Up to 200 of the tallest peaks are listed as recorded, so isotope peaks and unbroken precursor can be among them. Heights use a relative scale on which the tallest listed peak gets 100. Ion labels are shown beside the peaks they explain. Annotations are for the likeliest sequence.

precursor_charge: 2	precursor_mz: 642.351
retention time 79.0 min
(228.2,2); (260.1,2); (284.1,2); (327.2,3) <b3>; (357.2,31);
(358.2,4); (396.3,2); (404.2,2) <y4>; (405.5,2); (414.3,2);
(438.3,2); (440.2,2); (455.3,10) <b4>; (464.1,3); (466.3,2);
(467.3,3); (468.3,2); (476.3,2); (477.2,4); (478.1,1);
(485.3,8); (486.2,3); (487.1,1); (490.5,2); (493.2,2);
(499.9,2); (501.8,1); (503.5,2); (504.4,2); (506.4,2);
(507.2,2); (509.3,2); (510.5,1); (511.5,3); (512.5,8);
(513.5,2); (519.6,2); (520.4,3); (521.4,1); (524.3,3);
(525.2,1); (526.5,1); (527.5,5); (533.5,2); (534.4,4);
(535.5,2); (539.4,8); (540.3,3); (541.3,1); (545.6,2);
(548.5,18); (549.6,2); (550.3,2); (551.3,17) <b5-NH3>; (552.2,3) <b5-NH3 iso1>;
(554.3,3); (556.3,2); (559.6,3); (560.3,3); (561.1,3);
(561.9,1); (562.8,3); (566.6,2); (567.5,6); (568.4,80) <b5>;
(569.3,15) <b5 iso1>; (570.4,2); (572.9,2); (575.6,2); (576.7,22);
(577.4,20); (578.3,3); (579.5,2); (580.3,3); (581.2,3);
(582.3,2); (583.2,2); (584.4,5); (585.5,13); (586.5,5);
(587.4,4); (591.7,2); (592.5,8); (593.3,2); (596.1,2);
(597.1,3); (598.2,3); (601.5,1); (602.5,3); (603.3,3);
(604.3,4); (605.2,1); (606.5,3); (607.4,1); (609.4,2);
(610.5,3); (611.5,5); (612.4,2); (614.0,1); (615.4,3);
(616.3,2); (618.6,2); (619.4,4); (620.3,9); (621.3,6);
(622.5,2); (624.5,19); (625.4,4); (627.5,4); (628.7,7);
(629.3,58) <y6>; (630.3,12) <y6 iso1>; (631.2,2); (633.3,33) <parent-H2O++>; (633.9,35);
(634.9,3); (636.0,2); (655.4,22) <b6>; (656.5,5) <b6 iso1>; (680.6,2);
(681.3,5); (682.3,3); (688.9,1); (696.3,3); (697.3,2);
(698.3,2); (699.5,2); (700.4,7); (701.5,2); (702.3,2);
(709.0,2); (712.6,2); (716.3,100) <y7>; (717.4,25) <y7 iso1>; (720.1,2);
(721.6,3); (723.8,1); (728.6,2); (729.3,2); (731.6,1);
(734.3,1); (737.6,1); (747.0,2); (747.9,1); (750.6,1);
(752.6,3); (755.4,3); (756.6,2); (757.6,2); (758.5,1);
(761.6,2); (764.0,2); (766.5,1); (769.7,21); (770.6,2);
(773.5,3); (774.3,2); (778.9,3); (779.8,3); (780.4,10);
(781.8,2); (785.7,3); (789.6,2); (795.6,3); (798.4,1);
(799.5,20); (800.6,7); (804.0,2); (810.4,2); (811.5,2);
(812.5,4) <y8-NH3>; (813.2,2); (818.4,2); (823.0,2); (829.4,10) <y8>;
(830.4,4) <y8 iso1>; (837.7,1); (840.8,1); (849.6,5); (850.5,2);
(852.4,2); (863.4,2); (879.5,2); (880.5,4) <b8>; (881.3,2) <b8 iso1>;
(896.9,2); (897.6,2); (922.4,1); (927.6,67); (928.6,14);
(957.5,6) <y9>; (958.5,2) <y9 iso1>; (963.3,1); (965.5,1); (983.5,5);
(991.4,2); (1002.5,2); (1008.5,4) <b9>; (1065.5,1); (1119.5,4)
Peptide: LNVQLSPQQGSL
Reliability: 99%
Mods: none
Elemental formula: C55H94N16O19
Backbone bonds with an ion: 6 of 11
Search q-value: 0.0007
Protein: Carboxypeptidase N subunit 2 (CPN2, P22792)
Position in protein: 502-513

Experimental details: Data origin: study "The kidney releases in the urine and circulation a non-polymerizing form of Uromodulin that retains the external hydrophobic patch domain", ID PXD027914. Sample organism: Homo sapiens. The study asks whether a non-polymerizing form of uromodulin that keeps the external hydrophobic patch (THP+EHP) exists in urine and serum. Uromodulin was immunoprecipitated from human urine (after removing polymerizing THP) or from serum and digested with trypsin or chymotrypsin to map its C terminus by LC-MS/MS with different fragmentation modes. The sample: method: Orbitrap Fusion Lumos, chymotrypsin digest, CID. Proteins were digested with chymotrypsin. Fragmented by CID. Fragment m/z values are accurate only to about 0.5.